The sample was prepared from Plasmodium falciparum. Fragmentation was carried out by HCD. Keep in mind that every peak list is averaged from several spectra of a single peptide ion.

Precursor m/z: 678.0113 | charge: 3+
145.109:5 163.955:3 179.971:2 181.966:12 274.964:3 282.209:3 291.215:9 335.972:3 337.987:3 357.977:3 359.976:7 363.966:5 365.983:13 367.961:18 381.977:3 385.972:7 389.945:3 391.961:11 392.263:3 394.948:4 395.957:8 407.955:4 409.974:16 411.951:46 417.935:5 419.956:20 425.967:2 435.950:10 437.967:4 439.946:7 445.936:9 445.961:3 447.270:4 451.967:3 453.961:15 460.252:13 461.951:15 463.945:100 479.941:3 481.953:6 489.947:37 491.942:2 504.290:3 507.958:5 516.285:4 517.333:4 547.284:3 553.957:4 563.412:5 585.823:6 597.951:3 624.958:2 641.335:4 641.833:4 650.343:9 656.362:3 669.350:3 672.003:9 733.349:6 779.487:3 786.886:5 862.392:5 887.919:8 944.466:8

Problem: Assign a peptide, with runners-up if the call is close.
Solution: [iTRAQ4plex]-ISDSADEYNNSEK[iTRAQ4plex]K[iTRAQ4plex] (near certain, 99%)

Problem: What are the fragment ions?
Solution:
- whole tag, 145.109
- y(2)++, 282.209
- y(1), 291.215
- y(5)++, 447.270
- b(3), 460.252
- y(6)++, 504.290
- b(4), 547.284
- y(2), 563.412
- y(7)++, 585.823
- y(8)-H2O++, 641.335
- y(8)-NH3++, 641.833
- y(8)++, 650.343
- parent-H2O+++, 672.003
- b(6), 733.349
- y(4), 779.487
- y(11)++, 786.886
- b(7), 862.392
- y(13)++, 887.919

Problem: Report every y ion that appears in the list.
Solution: y1, y2, y4, y5, y6, y7, y8, y11 and y13.

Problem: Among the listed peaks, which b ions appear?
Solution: b3, b4, b6 and b7.

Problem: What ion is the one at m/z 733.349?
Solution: At m/z 733.349 the ion is b(6), which denotes the first 6 residues (ISDSAD), charge 1+.